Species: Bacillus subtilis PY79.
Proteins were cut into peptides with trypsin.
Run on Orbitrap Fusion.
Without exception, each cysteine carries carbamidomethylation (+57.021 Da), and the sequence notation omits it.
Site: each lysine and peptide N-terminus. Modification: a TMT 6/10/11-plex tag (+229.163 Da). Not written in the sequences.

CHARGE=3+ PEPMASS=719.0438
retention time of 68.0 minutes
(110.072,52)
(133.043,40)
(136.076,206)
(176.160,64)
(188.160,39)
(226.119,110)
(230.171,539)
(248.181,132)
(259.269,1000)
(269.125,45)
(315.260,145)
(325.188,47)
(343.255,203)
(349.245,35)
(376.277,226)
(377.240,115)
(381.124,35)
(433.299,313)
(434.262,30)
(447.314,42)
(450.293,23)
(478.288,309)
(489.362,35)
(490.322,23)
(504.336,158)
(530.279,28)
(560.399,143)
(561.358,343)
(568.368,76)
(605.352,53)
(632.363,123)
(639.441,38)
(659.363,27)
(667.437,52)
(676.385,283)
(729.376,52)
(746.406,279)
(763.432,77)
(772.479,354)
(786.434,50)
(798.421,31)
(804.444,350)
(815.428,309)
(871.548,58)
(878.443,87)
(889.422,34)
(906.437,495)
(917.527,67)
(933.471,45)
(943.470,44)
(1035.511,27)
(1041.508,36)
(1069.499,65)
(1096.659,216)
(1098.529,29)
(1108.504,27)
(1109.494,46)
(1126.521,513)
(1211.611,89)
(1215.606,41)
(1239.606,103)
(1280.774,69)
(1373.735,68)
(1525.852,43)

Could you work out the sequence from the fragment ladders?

From precursor m/z 719.0438 and charge 3+, the neutral mass comes to 2154.110 Da.

y ladder, read from the C-terminal end, beginning with water plus a proton (19.018):
y1 376.277: +357.259 = K(+229.16)
y2 433.299: +57.022 = G
y3 504.336: +71.037 = A
y4 561.358: +57.022 = G
The last y ion falls 1593.76 short of MH+, which corresponds to a gap, left open

Start at 1.007 (a proton) and follow the b series from the N-terminus:
b1 377.240: +376.233 = F with the terminal +229.16
b2 478.288: +101.048 = T
b4 632.363: +154.075 = a gap that could be G + P
b5 746.406: +114.043 = N
b6 906.437: +160.031 = C(+57.02)
b7 1069.499: +163.062 = Y
b8 1126.521: +57.022 = G
b9 1239.606: +113.085 = L/I

Between the cleavages of b 1239.606 and y 561.358, by the precursor mass: 355.16 = a gap, left open

So far the sequence reads FT[gap 154.075]NCYGL[gap 355.16]GAGK, with masses in place of the unread parts. Any L could be I.

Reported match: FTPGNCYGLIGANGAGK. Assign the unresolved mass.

PG accounts for the 154.075 gap (calc. 154.074).
IGAN accounts for the 355.16 gap (calc. 355.186).
Whole peptide: calculated 2154.130 Da, measured 2154.110.

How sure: 90%
Marked peaks: 230.171 [cleaved tag] | 1126.521 [b8] | 906.437 [b6] | 561.358 [y4] | 433.299 [y2] | 478.288 [b2] | 746.406 [b5] | 376.277 [y1] | 136.076 [imm. Y] | 504.336 [y3] | 632.363 [b4] | 377.240 [b1] | 1239.606 [b9] | 1211.611 [a9] | 878.443 [a6] | 1069.499 [b7] | 729.376 [b5-NH3] | 786.434 [y7-NH3] | 1109.494 [b8-NH3] | 269.125 [internal-PGN] | 133.043 [imm. C(cam)] | 1041.508 [a7] | 349.245 [a1] | 381.124 [internal-CYG] | 1098.529 [a8] | 1108.504 [b8-H2O] | 450.293 [a2]